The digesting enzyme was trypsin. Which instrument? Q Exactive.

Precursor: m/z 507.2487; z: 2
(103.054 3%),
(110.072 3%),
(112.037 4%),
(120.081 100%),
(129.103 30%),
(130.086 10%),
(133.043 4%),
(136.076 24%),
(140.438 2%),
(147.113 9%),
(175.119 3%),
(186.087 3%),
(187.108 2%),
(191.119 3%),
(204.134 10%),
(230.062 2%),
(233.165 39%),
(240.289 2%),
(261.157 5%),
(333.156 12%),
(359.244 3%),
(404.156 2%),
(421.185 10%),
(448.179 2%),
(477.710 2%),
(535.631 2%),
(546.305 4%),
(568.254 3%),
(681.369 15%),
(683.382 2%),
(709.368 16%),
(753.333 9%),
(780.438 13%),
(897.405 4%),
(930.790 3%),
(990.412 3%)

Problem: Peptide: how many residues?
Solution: Residues: 8.

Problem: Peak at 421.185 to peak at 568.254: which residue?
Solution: Peak-to-peak difference 147.069; matches phenylalanine (F), residue mass 147.068.

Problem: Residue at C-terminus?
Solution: Lysine (K).

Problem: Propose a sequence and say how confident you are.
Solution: FINAFC[+57.0215]NK (99%)

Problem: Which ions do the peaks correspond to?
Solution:
147.11: y1
421.19: y3
568.25: y4
261.16: b2
753.33: b6
129.10: y1-18
130.09: y1-17
404.16: y3-17
233.17: a2
186.09: internal NA
333.16: internal NAF
120.08: immonium F
133.04: immonium C(cam)

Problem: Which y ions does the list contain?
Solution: y1, y3 and y4.

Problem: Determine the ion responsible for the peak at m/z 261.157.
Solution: mz=261.157; ion=b2; description=the first 2 residues (FI), charge 1+

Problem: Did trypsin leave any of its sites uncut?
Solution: Count: 0.